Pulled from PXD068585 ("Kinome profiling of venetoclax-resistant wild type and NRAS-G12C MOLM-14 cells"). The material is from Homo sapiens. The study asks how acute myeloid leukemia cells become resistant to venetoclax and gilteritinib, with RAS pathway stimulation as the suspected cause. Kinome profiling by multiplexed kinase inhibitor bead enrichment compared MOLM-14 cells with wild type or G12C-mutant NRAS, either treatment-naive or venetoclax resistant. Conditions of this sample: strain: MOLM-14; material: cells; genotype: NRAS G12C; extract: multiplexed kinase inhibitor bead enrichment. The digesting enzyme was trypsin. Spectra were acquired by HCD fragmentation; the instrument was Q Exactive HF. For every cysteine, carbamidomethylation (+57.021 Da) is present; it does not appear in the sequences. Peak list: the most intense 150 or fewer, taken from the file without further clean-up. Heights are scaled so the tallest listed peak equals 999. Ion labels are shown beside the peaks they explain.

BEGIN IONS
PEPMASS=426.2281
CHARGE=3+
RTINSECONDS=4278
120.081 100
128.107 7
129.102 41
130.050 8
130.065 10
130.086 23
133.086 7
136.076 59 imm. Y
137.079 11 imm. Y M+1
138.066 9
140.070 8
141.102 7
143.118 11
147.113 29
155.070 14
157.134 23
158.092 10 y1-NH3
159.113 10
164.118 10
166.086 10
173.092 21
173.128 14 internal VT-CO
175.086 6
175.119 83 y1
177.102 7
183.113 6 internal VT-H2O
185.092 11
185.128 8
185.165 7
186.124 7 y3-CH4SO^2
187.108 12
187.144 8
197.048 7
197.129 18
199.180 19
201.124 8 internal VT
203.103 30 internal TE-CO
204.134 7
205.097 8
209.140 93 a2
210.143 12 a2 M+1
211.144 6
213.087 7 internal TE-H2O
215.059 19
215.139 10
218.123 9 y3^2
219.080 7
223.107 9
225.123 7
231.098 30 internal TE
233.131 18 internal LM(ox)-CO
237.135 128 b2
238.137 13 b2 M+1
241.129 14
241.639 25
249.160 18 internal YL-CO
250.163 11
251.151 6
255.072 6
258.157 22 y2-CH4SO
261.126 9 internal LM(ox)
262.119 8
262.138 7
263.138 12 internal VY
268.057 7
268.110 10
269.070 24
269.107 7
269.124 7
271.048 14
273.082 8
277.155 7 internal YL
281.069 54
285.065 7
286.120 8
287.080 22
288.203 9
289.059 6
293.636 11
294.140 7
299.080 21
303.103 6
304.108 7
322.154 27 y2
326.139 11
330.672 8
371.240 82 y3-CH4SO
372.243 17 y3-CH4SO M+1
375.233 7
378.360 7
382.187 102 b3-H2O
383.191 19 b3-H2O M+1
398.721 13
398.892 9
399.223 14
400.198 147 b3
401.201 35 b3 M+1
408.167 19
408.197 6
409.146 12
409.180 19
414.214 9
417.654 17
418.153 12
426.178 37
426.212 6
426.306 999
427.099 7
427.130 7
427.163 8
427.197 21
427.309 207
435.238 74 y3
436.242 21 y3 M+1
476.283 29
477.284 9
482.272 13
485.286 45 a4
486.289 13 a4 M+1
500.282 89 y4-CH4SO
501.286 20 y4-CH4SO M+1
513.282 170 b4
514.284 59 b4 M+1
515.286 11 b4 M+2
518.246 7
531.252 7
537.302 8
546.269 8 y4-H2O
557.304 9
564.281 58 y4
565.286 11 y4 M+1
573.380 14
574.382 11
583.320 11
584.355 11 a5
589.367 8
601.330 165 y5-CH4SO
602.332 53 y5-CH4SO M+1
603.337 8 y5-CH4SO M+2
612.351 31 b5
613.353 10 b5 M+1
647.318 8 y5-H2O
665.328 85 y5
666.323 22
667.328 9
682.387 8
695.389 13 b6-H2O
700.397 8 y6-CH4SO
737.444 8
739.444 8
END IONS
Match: HVYLVTELM(ox)R - near certain
Elemental formula: C57H93N15O16S
Calculated mass: 1275.6645 Da
Precursor error: -1.6 ppm
Intensity explained: 45%
Cleavages seen: 8 of 9
Protein match: Ribosomal protein S6 kinase alpha-1 (RPS6KA1, Q15418)
Residues: 484-493
Taxon: Homo sapiens